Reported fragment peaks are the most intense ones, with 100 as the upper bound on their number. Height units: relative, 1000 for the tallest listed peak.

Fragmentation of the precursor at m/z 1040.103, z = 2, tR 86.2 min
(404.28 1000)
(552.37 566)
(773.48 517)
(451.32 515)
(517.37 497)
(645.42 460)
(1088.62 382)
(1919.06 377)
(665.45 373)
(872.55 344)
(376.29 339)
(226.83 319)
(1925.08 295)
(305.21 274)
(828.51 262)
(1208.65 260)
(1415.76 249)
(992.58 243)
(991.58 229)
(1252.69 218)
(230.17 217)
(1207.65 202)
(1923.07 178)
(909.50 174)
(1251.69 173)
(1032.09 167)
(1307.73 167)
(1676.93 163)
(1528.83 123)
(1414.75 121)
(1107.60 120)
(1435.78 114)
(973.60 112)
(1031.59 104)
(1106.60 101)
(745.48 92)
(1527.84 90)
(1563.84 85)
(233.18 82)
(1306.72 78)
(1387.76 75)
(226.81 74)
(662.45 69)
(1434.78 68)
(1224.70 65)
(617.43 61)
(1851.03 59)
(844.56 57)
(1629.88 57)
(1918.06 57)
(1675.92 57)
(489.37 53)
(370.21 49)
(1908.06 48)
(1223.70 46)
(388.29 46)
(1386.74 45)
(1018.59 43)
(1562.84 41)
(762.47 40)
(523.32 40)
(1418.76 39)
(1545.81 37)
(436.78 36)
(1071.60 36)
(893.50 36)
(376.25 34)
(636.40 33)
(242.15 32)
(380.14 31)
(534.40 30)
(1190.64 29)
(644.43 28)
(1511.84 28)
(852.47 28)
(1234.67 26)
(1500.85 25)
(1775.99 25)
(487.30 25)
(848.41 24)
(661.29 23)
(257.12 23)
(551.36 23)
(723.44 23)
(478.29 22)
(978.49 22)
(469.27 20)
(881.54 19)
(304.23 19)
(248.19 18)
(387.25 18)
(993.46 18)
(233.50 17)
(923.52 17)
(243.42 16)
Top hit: (tmtpro)-VLQQVTDYYLTK(tmtpro)
Estimated probability: 99%
Runners-up: none close
Elemental formula: C84[13C]14H157N17[15N]4O27
Calculated mass: 2078.1909 Da
Intensity explained: 70%
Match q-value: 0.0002
Fragment assignments:
y1 +K(tmtpro) 451.32
y2 +T 552.37
y3 +L 665.45
y4 +Y 828.51
y5 +Y 991.58
y6 +D 1106.60
y7 +T 1207.65
y8 +V 1306.72
y9 +Q 1434.78
y10 +Q 1562.84
y11 +L 1675.92
b1 +(tmtpro)-V 404.28
b2 +L 517.37
b3 +Q 645.42
b4 +Q 773.48
b5 +V 872.55
b6 +T 973.60
b7 +D 1088.62
b8 +Y 1251.69
b9 +Y 1414.75
b10 +L 1527.84
y10-NH3 1545.81
b7-NH3 1071.60
a1 376.29
a2 489.37
a3 617.43
a5 844.56
a8 1223.70
precursor-NH3++ 1031.59
internal LQ 242.15
internal QQ 257.12
internal LQQ 370.21
internal TDY 380.14
internal LQQV 469.27
whole tag 305.21
y5 13C 992.58
precursor-NH3++ 13C 1032.09
y6 13C 1107.60
y7 13C 1208.65
a8 13C 1224.70
b8 13C 1252.69
y9 13C 1435.78
b10 13C 1528.83

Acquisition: Enzyme: trypsin. Measurements were performed with Orbitrap Fusion Lumos as the instrument.